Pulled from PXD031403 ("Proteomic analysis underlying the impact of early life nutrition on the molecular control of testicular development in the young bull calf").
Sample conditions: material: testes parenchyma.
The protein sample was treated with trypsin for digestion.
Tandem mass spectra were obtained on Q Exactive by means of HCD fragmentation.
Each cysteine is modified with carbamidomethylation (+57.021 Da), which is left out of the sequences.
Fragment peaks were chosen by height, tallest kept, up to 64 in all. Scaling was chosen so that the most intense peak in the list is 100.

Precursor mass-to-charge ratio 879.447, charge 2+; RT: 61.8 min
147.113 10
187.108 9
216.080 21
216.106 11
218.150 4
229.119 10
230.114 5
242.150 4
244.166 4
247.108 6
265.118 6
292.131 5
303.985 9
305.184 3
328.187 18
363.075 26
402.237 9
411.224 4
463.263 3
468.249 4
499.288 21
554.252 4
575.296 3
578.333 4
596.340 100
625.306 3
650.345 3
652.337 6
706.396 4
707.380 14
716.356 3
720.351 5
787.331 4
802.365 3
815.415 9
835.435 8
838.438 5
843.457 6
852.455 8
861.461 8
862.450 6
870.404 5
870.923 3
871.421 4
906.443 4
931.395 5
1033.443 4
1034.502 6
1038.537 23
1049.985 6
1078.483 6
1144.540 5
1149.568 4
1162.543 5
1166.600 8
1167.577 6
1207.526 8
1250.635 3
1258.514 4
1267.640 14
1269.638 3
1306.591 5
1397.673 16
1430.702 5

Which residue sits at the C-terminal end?
Residue: lysine (K).

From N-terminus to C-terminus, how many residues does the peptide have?
The peptide has 15 residues.

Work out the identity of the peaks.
{"y1": 147.113, "y2": 218.150, "y3": 305.184, "y4": 402.237, "y5": 499.288, "y6": 596.340, "y8": 852.455, "y9": 1038.537, "y10": 1166.600, "y11": 1267.640, "y12": 1430.702, "b2": 229.119, "b3": 328.187, "b6": 720.351, "b7": 906.443, "b8": 1034.502, "b9": 1162.543, "y6-H2O": 578.333, "y7-H2O": 706.396, "y7-NH3": 707.380, "y8-NH3": 835.435, "y10-NH3": 1149.568, "y10-NH3++": 575.296, "y11-NH3": 1250.635, "b9-H2O": 1144.540, "parent-NH3++": 870.923, "internal TQ": 230.114, "internal YT-H2O": 247.108, "internal YT": 265.118, "parent-NH3++ M+1": 871.421}

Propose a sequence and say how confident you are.
LDVYTQWQQPPPSAK
Confidence: 99%

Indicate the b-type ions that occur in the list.
b2, b3, b6, b7, b8 and b9.

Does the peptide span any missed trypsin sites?
None present.